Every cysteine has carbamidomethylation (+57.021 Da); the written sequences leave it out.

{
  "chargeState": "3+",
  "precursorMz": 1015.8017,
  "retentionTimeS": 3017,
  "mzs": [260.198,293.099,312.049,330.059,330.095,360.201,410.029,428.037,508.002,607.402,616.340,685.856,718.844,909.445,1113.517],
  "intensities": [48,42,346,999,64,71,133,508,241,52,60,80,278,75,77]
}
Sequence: DFHQRPQQGINDYFWMNHDGQGAGVK
Assignment confidence: tentative, 60%
Could also be: anything else - tentative, 40%
Measured neutral mass: 3044.383 Da
Fragment ions: 616.340 y7, 718.844 b12^2, 909.445 b7, 1113.517 y11

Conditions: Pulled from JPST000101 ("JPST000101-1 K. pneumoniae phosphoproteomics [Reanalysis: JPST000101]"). The analysed material came from Klebsiella pneumoniae. Sample conditions: extract: phosphopeptide enrichment. Digestion: trypsin. Data acquired on TripleTOF 5600.